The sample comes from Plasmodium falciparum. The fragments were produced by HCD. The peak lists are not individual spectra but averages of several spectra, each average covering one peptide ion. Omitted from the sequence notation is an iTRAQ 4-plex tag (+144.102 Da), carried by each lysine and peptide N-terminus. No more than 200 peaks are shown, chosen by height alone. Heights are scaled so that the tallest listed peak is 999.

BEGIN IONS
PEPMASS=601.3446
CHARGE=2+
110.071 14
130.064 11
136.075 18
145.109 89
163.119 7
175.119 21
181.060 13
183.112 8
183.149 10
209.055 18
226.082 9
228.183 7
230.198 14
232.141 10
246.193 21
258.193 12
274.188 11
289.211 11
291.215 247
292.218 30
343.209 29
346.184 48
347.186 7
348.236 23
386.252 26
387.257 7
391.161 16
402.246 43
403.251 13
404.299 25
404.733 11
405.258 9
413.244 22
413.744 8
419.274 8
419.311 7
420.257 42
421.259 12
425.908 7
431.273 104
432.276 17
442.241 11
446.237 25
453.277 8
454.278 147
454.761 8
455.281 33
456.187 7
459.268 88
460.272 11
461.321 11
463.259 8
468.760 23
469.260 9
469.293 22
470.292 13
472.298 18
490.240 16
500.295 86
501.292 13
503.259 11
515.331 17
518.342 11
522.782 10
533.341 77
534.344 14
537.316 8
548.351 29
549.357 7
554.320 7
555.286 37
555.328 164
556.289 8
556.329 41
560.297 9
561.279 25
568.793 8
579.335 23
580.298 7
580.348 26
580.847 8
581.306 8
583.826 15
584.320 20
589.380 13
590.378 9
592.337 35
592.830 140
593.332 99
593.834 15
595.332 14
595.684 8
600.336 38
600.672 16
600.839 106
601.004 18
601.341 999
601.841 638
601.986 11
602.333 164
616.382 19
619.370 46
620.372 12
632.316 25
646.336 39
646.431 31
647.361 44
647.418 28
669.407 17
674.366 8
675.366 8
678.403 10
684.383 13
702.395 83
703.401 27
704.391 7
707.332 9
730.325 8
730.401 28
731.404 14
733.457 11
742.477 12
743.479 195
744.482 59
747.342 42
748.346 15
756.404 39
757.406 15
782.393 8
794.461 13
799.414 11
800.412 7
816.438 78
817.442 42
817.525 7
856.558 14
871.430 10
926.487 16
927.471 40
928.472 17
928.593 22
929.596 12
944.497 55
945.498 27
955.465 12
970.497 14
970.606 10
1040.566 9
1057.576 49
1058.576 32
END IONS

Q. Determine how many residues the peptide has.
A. It contains 7 residues.

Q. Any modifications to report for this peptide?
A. None to report.

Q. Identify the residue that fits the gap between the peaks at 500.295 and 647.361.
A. The distance between the peaks is 147.066, which fits the residue mass of phenylalanine (F), 147.068.

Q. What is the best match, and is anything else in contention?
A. LQNFTYK (99%)

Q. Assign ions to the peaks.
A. immonium Y (136.08); whole tag (145.11); a(1) (230.20); b(1) (258.19); y(1)-NH3 (274.19); y(1) (291.22); y(1) isotope (292.22); b(2) (386.25); b(2) isotope (387.26); y(2) (454.28); y(2) isotope (455.28); a(3) (472.30); b(3) (500.30); b(3) isotope (501.29); y(3)-H2O (537.32); y(3) (555.33); y(3) isotope (556.33); parent-H2O++ (592.34); parent-NH3++ (592.83); parent-NH3++ isotope (593.33); parent-NH3++ 2nd isotope (593.83); parent++ (601.34); parent++ isotope (601.84); parent++ 2nd isotope (602.33); a(4) (619.37); a(4) isotope (620.37); b(4) (647.36); y(4)-H2O (684.38); y(4) (702.40); y(4) isotope (703.40); b(5)-H2O (730.40); b(5)-H2O isotope (731.40); y(5)-NH3 (799.41); y(5)-NH3 isotope (800.41); y(5) (816.44); y(5) isotope (817.44); y(6)-H2O (926.49); y(6)-NH3 (927.47); y(6)-NH3 isotope (928.47); y(6) (944.50); y(6) isotope (945.50)